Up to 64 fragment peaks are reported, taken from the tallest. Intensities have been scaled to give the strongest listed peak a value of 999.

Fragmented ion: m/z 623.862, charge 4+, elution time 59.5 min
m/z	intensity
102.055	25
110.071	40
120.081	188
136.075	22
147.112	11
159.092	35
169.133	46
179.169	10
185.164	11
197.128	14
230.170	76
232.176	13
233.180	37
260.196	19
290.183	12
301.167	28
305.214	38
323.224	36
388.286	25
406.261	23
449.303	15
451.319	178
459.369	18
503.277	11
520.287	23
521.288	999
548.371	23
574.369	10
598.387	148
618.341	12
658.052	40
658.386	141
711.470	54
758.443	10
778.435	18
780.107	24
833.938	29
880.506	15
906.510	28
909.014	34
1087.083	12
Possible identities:
- (tmtpro)-TDPVTGRSRGFGFVLFK(tmtpro)	highly likely, 90%
Elemental formula: C103[13C]14H184N26[15N]4O29; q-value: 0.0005; From protein: Heterogeneous nuclear ribonucleoprotein D-like (HNRNPDL, O14979); Species: Homo sapiens; Neutral mass: 2491.419 Da
Fragment matches:
102.055	25	?
110.071	40	?
120.081	188	imm F
136.075	22	?
147.112	11	?
159.092	35	?
169.133	46	internal-PV-CO
179.169	10	?
185.164	11	?
197.128	14	internal-PV
230.170	76	?
232.176	13	?
233.180	37	?
260.196	19	?
290.183	12	?
301.167	28	?
305.214	38	intact tag
323.224	36	?
388.286	25	?
406.261	23	b1
449.303	15	?
451.319	178	y1
459.369	18	?
503.277	11	b2-H2O
520.287	23	?
521.288	999	b2
548.371	23	?
574.369	10	?
598.387	148	y2
618.341	12	b3
658.052	40	y15^3
658.386	141	?
711.470	54	y3
758.443	10	?
778.435	18	?
780.107	24	?
833.938	29	?
880.506	15	?
906.510	28	?
909.014	34	?
1087.083	12	?

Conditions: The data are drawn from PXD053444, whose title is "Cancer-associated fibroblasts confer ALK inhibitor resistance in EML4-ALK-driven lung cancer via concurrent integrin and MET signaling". The sample material stems from Homo sapiens. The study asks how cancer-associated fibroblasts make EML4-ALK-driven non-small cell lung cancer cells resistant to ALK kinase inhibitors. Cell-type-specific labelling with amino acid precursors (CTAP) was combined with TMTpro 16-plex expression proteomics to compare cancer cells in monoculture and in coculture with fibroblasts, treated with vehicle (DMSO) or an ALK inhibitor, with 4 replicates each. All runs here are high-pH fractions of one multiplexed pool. Recorded for this sample: run type: fraction series; extract: whole proteome (no phospho-enrichment); tmt channels: vehicle (DMSO) or ALK inhibitor (AL1), monoculture or coculture with fibroblasts, 4 replicates each; fraction: 11. Proteins were subjected to digestion with trypsin. Measured on Q Exactive (HCD).